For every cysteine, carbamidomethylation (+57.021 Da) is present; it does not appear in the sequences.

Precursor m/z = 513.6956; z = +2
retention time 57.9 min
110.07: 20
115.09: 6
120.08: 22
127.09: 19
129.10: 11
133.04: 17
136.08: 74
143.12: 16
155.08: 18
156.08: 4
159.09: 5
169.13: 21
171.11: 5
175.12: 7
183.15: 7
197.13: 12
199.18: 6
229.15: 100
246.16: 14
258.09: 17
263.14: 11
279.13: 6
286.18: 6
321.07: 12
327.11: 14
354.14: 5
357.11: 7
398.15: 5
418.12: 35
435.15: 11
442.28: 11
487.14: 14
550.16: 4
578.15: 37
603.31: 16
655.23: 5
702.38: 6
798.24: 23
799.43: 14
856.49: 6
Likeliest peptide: CPCCYGPL, probability 95%
Modified residues: only the fixed ones; Chemical formula: C42H63N11O13S3; Calculated monoisotopic mass: 1025.3769 Da; Mass error: -0.2 ppm; Intensity explained: 56%; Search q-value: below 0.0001; From protein: Collagen alpha-3(VI) chain (COL6A3, P12111); Position in protein: 2387-2394; Cleavage: one end was not made by the enzyme
Peaks accounted for:
127.09,int GP-CO
133.04,a1
136.08,Y immonium
155.08,int GP
229.15,y2
258.09,b2
286.18,y3
321.07,int CC
418.12,b3
550.16,a4
578.15,b4
798.24,b6

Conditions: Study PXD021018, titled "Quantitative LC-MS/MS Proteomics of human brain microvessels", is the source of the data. This one is from Homo sapiens. Conditions of this sample: material: brain microvessels; extract: tryptic peptides (FASP). The proteins underwent trypsin digestion. Acquired on Q Exactive HF with HCD.